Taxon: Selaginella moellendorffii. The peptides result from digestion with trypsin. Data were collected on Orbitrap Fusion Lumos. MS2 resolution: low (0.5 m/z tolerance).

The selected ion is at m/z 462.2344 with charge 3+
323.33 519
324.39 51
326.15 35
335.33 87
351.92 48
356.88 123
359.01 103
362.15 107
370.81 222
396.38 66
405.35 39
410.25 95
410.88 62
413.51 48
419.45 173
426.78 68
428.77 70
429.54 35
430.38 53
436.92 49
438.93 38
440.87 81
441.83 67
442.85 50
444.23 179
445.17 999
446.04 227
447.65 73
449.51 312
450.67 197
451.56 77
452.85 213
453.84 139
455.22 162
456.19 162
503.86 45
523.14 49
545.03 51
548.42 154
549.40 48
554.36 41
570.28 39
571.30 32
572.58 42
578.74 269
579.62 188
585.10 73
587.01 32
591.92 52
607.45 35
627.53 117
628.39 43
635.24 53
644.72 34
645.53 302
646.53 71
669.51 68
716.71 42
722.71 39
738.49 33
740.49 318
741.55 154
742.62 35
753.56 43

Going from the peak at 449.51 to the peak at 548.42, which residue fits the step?
A residue mass of 99.07, that of valine (V), matches the observed gap of 98.91.

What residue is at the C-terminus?
Lysine, symbol K.

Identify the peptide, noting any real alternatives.
GIHM(ox)VDAPVSGGTK
Chance of being right: 0.99
Competing matches: none

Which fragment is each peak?
| m/z | ion |
|---|---|
| 323.33 | y7^2 |
| 335.33 | b6^2 |
| 359.01 | y8^2 |
| 362.15 | y4 or b7-H2O^2 |
| 370.81 | b7^2 |
| 419.45 | b8^2 |
| 449.51 | y5 |
| 455.22 | b4 |
| 548.42 | y6 |
| 549.40 | y6 M+1 |
| 554.36 | b5 |
| 645.53 | y7 |
| 646.53 | y7 M+1 |
| 669.51 | b6 |
| 740.49 | b7 |
| 741.55 | b7 M+1 |

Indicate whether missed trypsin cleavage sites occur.
Zero missed sites.

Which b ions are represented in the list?
b4, b5, b6, b7 and b8.

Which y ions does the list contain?
y5, y6, y7 and y8.

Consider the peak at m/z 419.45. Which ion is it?
m/z 419.45 is due to b8^2, that is, the first 8 residues (GIHMVDAP), charge 2+.